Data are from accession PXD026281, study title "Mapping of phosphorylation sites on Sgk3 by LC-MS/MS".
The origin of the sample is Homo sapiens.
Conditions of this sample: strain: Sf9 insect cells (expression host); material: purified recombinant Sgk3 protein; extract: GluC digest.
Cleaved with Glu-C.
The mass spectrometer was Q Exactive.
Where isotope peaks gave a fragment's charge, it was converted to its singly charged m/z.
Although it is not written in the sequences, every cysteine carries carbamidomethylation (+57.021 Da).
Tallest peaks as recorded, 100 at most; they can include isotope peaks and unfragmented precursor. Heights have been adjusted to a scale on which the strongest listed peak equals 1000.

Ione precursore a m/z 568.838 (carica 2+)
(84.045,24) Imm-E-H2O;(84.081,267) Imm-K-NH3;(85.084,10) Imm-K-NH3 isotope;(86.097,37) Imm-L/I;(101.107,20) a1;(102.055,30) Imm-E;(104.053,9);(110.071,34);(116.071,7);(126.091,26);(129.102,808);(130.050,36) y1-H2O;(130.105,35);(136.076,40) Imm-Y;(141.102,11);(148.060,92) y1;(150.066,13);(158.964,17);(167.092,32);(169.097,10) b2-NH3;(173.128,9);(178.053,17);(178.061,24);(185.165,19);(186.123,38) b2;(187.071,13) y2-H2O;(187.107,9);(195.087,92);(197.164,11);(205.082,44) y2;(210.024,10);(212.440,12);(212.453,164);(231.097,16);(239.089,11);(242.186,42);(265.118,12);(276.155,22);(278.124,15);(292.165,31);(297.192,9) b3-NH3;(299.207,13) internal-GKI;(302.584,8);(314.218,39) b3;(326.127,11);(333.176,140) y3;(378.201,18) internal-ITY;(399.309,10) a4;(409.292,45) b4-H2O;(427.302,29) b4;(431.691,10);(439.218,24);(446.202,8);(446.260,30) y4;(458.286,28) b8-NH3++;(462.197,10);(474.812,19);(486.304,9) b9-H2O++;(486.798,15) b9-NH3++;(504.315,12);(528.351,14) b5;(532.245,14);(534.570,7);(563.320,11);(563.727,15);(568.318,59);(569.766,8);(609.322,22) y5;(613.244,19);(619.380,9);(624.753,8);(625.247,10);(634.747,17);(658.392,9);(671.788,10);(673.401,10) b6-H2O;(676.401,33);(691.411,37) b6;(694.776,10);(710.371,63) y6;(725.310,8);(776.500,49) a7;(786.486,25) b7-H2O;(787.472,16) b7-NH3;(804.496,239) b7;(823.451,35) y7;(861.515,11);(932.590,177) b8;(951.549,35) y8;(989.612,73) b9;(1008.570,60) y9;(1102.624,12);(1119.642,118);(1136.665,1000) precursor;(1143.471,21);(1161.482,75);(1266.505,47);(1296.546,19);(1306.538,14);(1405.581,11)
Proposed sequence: KGKITYLKGE
Chance of being right: 0.99
PTMs: none
Theoretical neutral mass: 1135.6601 Da
Bond coverage: 9 of 9
Source protein: Glutamyl endopeptidase (sspA, P0C1U8)
Species: Staphylococcus aureus
Residues whose order the peaks leave open: none